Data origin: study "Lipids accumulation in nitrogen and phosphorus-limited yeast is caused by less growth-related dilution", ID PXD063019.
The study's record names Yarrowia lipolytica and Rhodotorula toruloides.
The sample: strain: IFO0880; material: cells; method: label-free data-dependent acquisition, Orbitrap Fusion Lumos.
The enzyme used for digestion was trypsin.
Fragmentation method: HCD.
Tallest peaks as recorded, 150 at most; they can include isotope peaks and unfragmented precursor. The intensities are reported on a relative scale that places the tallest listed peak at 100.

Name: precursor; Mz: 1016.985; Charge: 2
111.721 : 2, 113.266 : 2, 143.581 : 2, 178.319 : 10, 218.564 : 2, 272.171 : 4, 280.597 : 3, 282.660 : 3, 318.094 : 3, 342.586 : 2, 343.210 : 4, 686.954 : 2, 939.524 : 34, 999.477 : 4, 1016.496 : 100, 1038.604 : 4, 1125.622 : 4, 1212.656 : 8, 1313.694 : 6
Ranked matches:
  DSDVDSTTSSVPASEIVAPR - 90%
Mods: none; Calculated monoisotopic mass: 2031.9597 Da; Intensity explained: 34%; Cleavages seen: 8 of 19; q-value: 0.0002; From protein: GAF domain-containing protein (FGENESH: predicted gene_2.570, A0A0K3CAH2); Residues: 505-524; Protein's organism: Rhodotorula toruloides; Measured neutral mass: 2031.955 Da; Order not shown by the fragments: D1-D3, V4-T7, P12-V17, P19-R20
Peak identities: y2 = 272.171; b3 = 318.094; y3 = 343.210; y9 = 939.524; y10 = 1038.604; y11 = 1125.622; y12 = 1212.656; y13 = 1313.694